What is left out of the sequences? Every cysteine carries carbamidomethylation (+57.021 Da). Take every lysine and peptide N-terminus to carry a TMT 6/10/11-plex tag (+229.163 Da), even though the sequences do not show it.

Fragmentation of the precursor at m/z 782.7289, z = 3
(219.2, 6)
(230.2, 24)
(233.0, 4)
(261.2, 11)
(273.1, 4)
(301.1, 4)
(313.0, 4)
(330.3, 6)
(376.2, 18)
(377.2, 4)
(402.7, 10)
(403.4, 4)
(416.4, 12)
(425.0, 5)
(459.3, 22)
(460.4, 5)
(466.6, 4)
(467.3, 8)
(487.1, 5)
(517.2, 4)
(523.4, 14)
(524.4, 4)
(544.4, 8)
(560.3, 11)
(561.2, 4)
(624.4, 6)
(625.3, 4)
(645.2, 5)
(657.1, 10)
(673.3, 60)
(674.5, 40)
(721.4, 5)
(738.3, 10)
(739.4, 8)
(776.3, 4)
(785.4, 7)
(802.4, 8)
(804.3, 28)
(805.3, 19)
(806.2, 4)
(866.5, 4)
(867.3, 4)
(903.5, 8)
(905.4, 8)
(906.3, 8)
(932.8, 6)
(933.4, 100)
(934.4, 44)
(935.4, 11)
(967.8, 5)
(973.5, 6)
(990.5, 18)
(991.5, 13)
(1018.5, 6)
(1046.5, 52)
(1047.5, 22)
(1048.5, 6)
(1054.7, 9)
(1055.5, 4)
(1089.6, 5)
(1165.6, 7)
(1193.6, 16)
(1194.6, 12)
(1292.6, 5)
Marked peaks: y1 +K at 376.2 | y2 +M[+15.9949] at 523.4 | y3 +T at 624.4 | y4 +N at 738.3 | y5 +Q at 866.5 | y7 +ST at 1054.7 | b2 +GE at 416.4 | b3 +A at 487.1 | b4 +G at 544.4 | b5 +E at 673.3 | b6 +M at 804.3 | b6²⁺ at 402.7 | b7 +E at 933.4 | b7²⁺ at 467.3 | b8 +L at 1046.5 | b9 +F at 1193.6 | b10 +V at 1292.6 | y4-NH3 at 721.4 | b15-H2O²⁺ at 903.5 | a3 at 459.3 | a7 at 905.4 | y1 iso1 at 377.2 | y2 iso1 at 524.4 | b6 iso1 at 805.3 | b7 iso1 at 934.4 | b8 iso1 at 1047.5 | y7 iso1 at 1055.5 | b9 iso1 at 1194.6
Assignment: GEAGEMELFVSTQNTM[+15.9949]K (0.99)
Modifications: oxidation on M16 | Molecular formula: C94[13C]8H166N22[15N]2O34S2 | Theoretical neutral mass: 2345.1649 Da | Precursor error: -0.0 ppm | Explained intensity: 65% | Cleavages seen: 14 of 16 | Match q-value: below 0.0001 | Measured neutral mass: 2345.165 Da

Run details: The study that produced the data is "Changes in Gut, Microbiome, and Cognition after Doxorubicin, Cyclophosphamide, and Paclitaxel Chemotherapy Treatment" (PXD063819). Species: Mus musculus. Mice were treated with chemotherapy (doxorubicin, cyclophosphamide and paclitaxel) to relate intestinal inflammation, gut microbiome changes and cognitive changes. Proteins were quantified in one TMT multiplex combining treated and control samples, split into basic-pH super-fractions. Digestion protease: trypsin. MS/MS acquired on Orbitrap Eclipse. MS2 resolution: low (0.5 m/z tolerance).